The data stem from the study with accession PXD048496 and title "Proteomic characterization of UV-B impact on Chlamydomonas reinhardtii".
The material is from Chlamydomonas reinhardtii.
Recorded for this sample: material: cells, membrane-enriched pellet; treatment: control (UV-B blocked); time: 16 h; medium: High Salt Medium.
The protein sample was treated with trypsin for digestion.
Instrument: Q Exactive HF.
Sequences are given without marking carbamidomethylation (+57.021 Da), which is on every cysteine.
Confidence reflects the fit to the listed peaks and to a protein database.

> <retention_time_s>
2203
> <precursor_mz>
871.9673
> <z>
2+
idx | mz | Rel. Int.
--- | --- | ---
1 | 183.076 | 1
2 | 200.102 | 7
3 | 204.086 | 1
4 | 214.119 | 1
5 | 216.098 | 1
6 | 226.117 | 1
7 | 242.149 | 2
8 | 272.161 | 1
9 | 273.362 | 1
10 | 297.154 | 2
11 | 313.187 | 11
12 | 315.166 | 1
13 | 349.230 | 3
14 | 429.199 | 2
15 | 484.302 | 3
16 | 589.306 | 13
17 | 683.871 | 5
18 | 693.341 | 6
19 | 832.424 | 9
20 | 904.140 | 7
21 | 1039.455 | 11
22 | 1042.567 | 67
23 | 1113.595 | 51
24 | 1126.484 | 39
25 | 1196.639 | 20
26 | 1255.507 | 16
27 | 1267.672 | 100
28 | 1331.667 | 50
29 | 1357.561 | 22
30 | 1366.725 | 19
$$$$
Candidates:
1) AQLVAM(ox)APIKDEWVR (99%)
Chemical formula: C78H127N21O22S | Error: +0.9 ppm | Matched intensity: 70% | Bond coverage: 7 of 14 | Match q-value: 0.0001 | From protein: GPR1/FUN34/yaaH family protein (CHLRE_17g700750v5, A8IQG4)
Marked peaks: 183.076 -> b2-NH3, 200.102 -> b2, 242.149 -> int QL, 313.187 -> b3, 589.306 -> y4, 832.424 -> y6, 1042.567 -> y8, 1113.595 -> y9, 1196.639 -> y10-CH4SO, 1267.672 -> y11-CH4SO, 1331.667 -> y11